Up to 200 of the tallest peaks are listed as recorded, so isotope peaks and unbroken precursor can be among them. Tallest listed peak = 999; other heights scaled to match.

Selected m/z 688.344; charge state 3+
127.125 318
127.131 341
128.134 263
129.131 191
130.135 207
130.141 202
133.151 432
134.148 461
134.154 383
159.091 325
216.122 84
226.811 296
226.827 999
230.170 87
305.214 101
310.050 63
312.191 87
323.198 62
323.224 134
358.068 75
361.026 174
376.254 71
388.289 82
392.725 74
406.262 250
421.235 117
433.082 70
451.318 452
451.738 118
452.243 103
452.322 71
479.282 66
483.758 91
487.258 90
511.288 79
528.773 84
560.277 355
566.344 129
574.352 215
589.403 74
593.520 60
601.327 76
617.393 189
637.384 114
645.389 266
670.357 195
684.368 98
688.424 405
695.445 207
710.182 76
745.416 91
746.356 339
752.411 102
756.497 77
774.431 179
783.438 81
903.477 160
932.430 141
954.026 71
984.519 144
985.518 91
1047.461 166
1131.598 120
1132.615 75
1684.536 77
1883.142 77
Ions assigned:
* 560.277 = y5
* 746.356 = y6
* 932.430 = y7
* 1047.461 = y8
* 406.262 = b1
* 574.352 = b3
* 645.389 = b4
* 774.431 = b5
* 903.477 = b6
* 1131.598 = b8
* 617.393 = a4
* 159.091 = imm(W)
* 305.214 = whole tag
* 127.125 = tag reporter
* 127.131 = tag reporter
* 128.134 = tag reporter
* 129.131 = tag reporter
* 130.135 = tag reporter
* 130.141 = tag reporter
* 133.151 = tag reporter
* 134.148 = tag reporter
* 134.154 = tag reporter
Sequences that fit: {"[+304.2071]-TPAAEELDWWAANER": 0.99}
Mods: a TMTpro tag on the N-terminus
Theoretical neutral mass: 2062.0081 Da
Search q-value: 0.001
Protein: Lipoprotein (Bd3634, Q6MHB6)
Protein positions: 44-58
Observed mass: 2062.010 Da

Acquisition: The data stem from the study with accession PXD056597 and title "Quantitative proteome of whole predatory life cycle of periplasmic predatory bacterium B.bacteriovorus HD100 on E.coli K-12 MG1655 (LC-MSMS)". The origin of the sample is Bdellovibrio bacteriovorus HD100. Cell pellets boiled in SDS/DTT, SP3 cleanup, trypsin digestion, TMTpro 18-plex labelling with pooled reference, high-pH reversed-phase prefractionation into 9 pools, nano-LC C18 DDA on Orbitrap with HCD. Enzymatic digestion was performed using trypsin. The mass spectrometer used for acquisition was Orbitrap Fusion Lumos.